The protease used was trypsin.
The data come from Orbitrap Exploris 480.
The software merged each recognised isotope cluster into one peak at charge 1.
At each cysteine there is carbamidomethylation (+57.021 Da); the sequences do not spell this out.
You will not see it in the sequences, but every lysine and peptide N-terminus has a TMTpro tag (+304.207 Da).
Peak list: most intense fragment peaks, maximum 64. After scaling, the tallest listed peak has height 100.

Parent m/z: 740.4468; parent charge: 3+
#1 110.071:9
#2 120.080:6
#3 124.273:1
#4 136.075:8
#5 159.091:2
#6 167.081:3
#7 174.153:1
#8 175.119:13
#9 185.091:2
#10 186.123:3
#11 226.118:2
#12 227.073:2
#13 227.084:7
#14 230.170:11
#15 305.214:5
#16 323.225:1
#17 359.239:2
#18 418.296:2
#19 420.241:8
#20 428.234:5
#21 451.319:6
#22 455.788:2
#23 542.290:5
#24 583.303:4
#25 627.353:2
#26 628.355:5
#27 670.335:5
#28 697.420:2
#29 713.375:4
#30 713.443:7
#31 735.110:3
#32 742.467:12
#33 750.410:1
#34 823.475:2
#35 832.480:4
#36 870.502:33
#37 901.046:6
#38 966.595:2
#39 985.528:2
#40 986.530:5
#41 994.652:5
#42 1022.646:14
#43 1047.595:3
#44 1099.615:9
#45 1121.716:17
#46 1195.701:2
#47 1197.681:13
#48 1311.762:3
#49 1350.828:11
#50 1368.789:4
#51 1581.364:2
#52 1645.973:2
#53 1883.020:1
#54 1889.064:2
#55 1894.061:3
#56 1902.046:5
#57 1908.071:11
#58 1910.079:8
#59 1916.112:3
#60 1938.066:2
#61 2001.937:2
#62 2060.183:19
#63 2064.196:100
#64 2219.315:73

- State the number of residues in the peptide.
  Number of residues: 15.

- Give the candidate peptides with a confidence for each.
  DKGIVLDEPSVVAIR [confident]

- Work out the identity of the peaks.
  175.12 (y1); 359.24 (y3); 870.50 (y8); 985.53 (y9); 1197.68 (y11); 420.24 (b1); 1022.65 (b4); 1121.72 (b5); 994.65 (a4); 2219.32 (p); 305.21 (whole tag)

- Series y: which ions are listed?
  y1, y3, y8, y9 and y11.

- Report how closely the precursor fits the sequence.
  We calculate m/z 740.4467, so the error is +0.2 ppm.